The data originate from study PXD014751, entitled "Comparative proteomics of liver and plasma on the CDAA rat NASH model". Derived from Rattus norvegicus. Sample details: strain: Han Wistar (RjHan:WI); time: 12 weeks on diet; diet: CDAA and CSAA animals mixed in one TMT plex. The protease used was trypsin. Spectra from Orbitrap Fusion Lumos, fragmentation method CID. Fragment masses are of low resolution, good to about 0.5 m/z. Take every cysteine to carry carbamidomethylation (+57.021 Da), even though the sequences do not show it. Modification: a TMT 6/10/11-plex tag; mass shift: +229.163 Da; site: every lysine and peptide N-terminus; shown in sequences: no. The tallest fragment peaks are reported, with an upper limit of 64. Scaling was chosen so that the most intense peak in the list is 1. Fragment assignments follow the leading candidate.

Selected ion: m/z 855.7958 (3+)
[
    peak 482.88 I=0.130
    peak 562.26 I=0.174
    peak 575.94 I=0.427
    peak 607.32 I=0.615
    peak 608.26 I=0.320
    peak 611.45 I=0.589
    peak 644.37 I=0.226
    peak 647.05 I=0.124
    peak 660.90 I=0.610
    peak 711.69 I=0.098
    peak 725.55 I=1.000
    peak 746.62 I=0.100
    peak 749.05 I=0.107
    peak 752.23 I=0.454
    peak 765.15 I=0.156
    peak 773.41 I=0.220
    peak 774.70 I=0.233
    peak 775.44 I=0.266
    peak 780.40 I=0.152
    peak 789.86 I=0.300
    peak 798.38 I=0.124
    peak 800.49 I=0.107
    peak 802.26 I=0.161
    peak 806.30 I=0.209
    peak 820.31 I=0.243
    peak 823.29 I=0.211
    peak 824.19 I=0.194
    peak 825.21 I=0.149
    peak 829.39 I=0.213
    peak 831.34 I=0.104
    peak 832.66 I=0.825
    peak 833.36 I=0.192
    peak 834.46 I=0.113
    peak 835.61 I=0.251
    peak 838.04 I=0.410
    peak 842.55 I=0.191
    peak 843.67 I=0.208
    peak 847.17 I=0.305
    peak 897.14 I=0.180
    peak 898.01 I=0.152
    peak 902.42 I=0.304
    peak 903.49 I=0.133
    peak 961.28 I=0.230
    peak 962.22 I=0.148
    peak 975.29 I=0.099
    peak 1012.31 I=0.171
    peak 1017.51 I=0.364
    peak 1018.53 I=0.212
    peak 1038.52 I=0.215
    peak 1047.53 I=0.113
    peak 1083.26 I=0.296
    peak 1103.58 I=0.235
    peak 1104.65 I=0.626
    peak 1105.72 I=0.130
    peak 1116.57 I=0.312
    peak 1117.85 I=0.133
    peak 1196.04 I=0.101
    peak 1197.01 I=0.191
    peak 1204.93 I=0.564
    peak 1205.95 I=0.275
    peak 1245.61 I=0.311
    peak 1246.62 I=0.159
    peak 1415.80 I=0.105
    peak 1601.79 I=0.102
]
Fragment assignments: b4++ at 482.88 | b6++ at 575.94 | b7++ at 611.45 | y6 at 644.37 | b8++ at 660.90 | b9++ at 725.55 | y7 at 773.41 | b11++ at 832.66 | b3 at 835.61 | b12++ at 897.14 | y8 at 902.42 | y8 iso1 at 903.49 | b14++ at 1012.31 | y9 at 1017.51 | y9 iso1 at 1018.53 | b15-H2O++ at 1038.52 | b15++ at 1047.53 | b16++ at 1083.26 | y10 at 1116.57 | b18++ at 1196.04 | y11 at 1245.61 | y11 iso1 at 1246.62 | y13 at 1415.80 | y15 at 1601.79
Sequences that fit: {"TFKEGEAVEVDEETAAILR": "99%"}
Modified residues: only the fixed ones | Calculated monoisotopic mass: 2564.3739 Da | Precursor error: -3.3 ppm | Share of listed intensity explained: 45% | Protein: Arsenite methyltransferase (As3mt, Q8VHT6) | Location: 293-311 | Species: Rattus norvegicus | Neutral mass: 2564.366 Da | Stretches of unproven order: T1-K3, G5-E6